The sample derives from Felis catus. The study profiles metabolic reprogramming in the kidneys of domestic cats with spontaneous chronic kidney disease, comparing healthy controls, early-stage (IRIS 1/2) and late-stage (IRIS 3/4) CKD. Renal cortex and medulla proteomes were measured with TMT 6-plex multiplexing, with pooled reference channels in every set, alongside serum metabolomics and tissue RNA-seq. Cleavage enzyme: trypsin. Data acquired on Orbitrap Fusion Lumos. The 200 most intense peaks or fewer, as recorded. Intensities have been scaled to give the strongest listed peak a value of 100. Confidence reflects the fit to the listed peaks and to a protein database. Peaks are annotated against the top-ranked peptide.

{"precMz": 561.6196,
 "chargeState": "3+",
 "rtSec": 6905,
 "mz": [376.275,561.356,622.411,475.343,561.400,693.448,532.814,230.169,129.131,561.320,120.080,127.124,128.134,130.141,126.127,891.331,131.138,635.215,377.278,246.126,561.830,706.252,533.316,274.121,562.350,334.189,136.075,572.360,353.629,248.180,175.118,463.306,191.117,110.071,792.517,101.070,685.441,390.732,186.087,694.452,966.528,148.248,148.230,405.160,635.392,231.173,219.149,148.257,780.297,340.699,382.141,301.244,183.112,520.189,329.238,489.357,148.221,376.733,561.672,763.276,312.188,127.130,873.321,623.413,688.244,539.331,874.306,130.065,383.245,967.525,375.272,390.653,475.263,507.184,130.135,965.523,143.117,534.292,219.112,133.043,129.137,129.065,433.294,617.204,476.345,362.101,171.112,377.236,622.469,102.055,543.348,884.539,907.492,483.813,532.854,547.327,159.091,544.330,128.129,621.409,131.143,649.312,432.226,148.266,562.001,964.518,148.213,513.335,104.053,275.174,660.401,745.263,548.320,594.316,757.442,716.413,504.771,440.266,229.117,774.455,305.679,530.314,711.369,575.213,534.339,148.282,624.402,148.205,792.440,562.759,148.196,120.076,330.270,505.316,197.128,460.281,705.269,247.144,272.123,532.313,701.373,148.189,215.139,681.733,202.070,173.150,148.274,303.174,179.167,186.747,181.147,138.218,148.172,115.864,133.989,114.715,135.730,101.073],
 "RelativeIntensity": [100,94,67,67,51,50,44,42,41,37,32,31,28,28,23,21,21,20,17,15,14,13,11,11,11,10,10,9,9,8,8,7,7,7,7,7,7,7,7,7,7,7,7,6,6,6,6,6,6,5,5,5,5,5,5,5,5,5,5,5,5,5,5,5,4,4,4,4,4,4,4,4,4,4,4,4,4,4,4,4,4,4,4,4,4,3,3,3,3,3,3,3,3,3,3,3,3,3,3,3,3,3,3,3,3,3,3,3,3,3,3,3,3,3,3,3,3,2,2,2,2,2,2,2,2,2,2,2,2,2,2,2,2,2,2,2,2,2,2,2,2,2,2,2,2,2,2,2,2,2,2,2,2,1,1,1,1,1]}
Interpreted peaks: 376.275 -> y1, 475.343 -> y2, 622.411 -> y3, 693.448 -> y4, 792.517 -> y5, 274.121 -> b2, 405.160 -> b3, 520.189 -> b4, 635.215 -> b5, 706.252 -> b6, 763.276 -> b7, 891.331 -> b8, 617.204 -> b5-H2O, 688.244 -> b6-H2O, 745.263 -> b7-H2O, 873.321 -> b8-H2O, 874.306 -> b8-NH3, 133.043 -> a1, 246.126 -> a2, 129.065 -> int AG, 143.117 -> int VA-CO, 171.112 -> int VA, 186.087 -> int GQ, 191.117 -> int AF-CO, 219.112 -> int AF, 219.149 -> int FV-CO, 247.144 -> int FV, 362.101 -> int MDD, 101.070 -> Q immonium, 104.053 -> M immonium, 120.080 -> F immonium, 230.169 -> intact tag, 126.127 -> reporter ion, 127.124 -> reporter ion, 127.130 -> reporter ion, 128.129 -> reporter ion, 128.134 -> reporter ion, 129.131 -> reporter ion, 129.137 -> reporter ion, 130.135 -> reporter ion, 130.141 -> reporter ion, 131.138 -> reporter ion, 131.143 -> reporter ion, 231.173 -> intact tag 13C, 377.278 -> y1 13C, 476.345 -> y2 13C, 623.413 -> y3 13C, 694.452 -> y4 13C
Matches:
#1 C(cam)LMDDAGQVAFVK(tmt) | confident, 99%
Modifications: carbamidomethylation on C1 and a TMT 6/10/11-plex tag on K13; Elemental formula: C70[13C]4H120N17[15N]O22S2; Calculated monoisotopic mass: 1681.8371 Da; Error: -0.0 ppm; Matched intensity: 55%; Backbone bonds with an ion: 11 of 12; Source protein: Serotransferrin (TF, A0ABI7XZV6); Residues: 218-230; Taxon: Felis catus; Order not fixed by the main ion series: C1-L2